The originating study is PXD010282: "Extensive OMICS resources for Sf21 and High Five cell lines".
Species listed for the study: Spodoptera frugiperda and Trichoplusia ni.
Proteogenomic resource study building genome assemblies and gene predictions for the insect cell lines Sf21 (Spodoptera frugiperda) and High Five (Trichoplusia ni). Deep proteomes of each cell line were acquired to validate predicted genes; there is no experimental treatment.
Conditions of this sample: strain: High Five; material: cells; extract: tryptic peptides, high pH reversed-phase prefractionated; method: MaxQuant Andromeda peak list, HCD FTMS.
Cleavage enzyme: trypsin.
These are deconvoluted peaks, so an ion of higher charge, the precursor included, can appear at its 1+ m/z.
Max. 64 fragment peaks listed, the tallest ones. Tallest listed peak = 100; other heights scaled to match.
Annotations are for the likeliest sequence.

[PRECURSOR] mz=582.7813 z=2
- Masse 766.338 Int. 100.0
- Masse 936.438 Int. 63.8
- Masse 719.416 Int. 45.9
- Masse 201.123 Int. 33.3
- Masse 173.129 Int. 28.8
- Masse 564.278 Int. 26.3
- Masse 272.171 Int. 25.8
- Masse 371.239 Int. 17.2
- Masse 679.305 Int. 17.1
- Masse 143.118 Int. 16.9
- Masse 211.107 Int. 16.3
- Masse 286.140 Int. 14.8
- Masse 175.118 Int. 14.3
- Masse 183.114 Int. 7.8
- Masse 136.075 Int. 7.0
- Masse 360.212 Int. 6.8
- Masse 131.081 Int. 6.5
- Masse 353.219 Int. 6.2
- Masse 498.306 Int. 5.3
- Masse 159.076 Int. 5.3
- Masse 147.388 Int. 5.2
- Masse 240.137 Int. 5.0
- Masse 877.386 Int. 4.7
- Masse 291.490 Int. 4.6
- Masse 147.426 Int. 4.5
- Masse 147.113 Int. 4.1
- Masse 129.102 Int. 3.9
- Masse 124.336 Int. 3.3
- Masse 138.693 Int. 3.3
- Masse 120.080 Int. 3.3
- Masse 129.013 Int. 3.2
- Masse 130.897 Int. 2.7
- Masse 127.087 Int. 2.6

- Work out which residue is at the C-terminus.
  R, arginine.

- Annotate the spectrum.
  {"136.075": "Imm-Y", "175.118": "y1+", "201.123": "a2+", "211.107": "b2-H2O+", "272.171": "y2+", "286.140": "b3+", "564.278": "y4+", "679.305": "y5+", "766.338": "y6+", "936.438": "y8+"}

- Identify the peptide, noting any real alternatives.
  EVGISDYEPR
Assignment confidence: 0.99

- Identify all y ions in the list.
  y1, y2, y4, y5, y6 and y8.